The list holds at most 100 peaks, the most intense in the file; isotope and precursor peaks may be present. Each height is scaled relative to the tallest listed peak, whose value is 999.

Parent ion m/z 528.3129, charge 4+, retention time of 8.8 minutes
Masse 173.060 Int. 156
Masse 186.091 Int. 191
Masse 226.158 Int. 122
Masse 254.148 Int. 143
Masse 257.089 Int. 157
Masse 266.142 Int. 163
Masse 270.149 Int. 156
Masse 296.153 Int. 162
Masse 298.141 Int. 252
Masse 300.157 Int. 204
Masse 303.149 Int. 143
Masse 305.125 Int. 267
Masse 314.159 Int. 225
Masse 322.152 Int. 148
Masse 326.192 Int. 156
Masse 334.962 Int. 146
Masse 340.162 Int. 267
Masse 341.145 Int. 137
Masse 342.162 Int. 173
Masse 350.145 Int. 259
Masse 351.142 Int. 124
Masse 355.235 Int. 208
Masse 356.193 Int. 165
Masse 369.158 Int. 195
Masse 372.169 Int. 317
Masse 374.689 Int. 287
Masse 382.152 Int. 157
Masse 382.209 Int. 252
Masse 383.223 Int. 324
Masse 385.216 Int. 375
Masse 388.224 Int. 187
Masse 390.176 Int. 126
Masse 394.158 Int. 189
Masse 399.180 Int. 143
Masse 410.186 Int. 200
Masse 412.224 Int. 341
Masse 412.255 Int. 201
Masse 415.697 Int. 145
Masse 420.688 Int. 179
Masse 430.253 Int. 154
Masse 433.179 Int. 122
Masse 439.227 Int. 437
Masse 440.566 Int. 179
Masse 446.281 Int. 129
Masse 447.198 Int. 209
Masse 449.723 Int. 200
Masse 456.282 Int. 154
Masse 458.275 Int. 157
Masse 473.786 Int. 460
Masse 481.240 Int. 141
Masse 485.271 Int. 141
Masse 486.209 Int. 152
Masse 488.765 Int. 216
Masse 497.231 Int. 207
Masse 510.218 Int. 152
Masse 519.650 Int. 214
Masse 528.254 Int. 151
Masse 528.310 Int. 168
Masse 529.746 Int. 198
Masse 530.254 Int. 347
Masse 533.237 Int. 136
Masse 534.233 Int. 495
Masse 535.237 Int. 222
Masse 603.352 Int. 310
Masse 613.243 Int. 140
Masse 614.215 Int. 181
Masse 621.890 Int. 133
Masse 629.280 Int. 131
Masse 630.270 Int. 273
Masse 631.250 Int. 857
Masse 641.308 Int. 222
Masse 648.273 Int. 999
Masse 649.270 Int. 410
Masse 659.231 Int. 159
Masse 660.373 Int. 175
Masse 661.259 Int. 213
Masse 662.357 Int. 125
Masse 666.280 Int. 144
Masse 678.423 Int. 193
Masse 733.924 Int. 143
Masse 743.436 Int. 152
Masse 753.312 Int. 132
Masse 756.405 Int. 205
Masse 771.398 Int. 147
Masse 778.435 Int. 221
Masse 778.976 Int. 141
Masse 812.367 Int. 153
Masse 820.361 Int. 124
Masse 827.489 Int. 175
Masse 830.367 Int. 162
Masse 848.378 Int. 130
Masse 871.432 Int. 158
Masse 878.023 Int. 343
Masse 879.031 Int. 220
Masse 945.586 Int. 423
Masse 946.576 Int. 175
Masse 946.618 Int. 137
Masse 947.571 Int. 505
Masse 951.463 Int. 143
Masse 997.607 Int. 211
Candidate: VGGAATVAELAPKPAKELFLK, probability 0.60
Measured neutral mass: 2109.222 Da
What each peak is: y8 (945.59) | y15^2 (827.49) | y16^2 (878.02) | b5 (356.19) | y13-NH3^2 (733.92) | b6-H2O (439.23) | precursor^4 (528.31)

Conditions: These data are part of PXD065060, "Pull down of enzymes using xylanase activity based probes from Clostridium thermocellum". Source species: Acetivibrio thermocellus DSM 2360. The sample: strain: DSM 2360; material: secretome; medium: MTC medium with cellobiose. Proteins were proteolysed with trypsin. Note that the instrument was timsTOF HT.